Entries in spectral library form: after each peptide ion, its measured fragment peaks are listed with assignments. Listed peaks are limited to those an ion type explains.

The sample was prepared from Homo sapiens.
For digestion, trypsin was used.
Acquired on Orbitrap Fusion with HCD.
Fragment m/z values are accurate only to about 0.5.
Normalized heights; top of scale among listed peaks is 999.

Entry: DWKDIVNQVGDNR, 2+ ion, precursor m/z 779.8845
159.13 <347> Imm-W
175.14 <427> y1
289.21 <509> y2
461.24 <282> y4
545.35 <361> b4
560.36 <263> y5
629.52 <416> y11^2+
722.60 <372> y12^2+
771.12 <999> precursor-18^2+
802.41 <551> y7
803.39 <261> y7 iso1
901.54 <629> y8
902.55 <236> y8 iso1
1129.59 <740> y10
1130.62 <399> y10 iso1
Confidence in the match: 0.99

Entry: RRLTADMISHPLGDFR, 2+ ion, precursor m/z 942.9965
129.16 <22> a1
157.12 <11> y1-18
175.15 <34> y1
322.23 <325> y2
696.44 <30> b6-17
704.45 <13> y6
713.44 <123> b6
714.47 <29> b6 iso1
782.68 <44> b14^2+
841.56 <19> y7
865.23 <219> y15^2+
934.34 <999> precursor-18^2+
1172.59 <130> y10
1173.62 <83> y10 iso1
1181.70 <11> b10
1546.88 <33> b14-17
1547.87 <13> b14-17 iso1
1563.85 <72> b14
1564.87 <67> b14 iso1
Confidence in the match: 0.99

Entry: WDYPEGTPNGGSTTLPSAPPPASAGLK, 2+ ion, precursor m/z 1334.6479
129.05 <34> y1-18
136.12 <30> Imm-Y
147.10 <37> y1
317.24 <84> y3
388.29 <58> y4
475.34 <61> y5
562.33 <35> b4
643.36 <53> y7
663.39 <40> a5
691.30 <42> b5
740.41 <172> y8
741.36 <101> y8 iso1
832.36 <53> b7-17
837.48 <999> y9
838.50 <570> y9 iso1
849.37 <83> b7
850.30 <53> b7 iso1
908.56 <112> y10
909.44 <80> y10 iso1
910.65 <93> y20^2+
995.55 <57> y11
1074.64 <47> y12-18
1092.65 <588> y12
1093.62 <365> y12 iso1
1102.99 <343> y24^2+
1184.41 <168> y25^2+
1205.82 <74> y13
1206.83 <37> y13 iso1
1407.79 <33> y15
1558.82 <51> b15-18
1819.91 <76> y20
Confidence in the match: 0.99

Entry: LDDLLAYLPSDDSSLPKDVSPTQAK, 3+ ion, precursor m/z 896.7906
129.17 <91> y1-18
136.10 <77> Imm-Y
147.17 <50> y1
229.19 <112> b2
344.18 <394> b3
429.28 <112> y4-18 or a4
457.26 <211> b4
458.22 <64> b4 iso1
542.37 <70> a5
544.32 <96> y5
570.39 <53> b5
631.37 <55> y6
641.41 <75> b6
730.50 <45> y7
737.15 <48> y14^2+
877.64 <78> y17-18^2+
886.72 <999> y17^2+
891.24 <176> precursor-18^3+
943.22 <395> y18^2+
986.60 <46> a9
1024.78 <282> y19^2+
1060.28 <338> y20^2+
1070.58 <232> y10
1071.61 <152> y10 iso1
1116.81 <114> y21^2+
Confidence in the match: 0.99

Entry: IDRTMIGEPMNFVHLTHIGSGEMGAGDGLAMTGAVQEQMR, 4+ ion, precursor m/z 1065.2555
175.29 <101> y1
306.41 <64> y2
510.60 <81> y9^2+
691.63 <302> y5
692.63 <111> y5 iso1
790.68 <265> y6
791.70 <99> y6 iso1
861.69 <174> y7
918.69 <858> y8
919.64 <445> y8 iso1
1013.62 <616> b9
1014.47 <491> b9 iso1
1019.63 <638> y9
1037.31 <999> b30^3+
1133.80 <164> y23^2+
1150.64 <510> y10
1151.61 <357> y10 iso1
1218.92 <243> b22^2+
1221.65 <506> y11
1222.63 <338> y11 iso1
1312.90 <106> b24^2+
1334.69 <75> y12
1348.49 <170> b25^2+
1434.51 <121> b27^2+
1463.00 <191> b28^2+
1555.04 <133> b30^2+
Confidence in the match: 0.98

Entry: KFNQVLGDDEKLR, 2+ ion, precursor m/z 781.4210
175.08 <676> y1
258.15 <415> b2-18
288.28 <300> y2
545.38 <314> y4
660.53 <301> y5
832.34 <957> y7
833.45 <345> y7 iso1
945.55 <999> y8
946.64 <568> y8 iso1
1044.65 <359> y9
1045.70 <237> y9 iso1
1286.72 <299> y11
1287.70 <290> y11 iso1
Confidence in the match: 0.99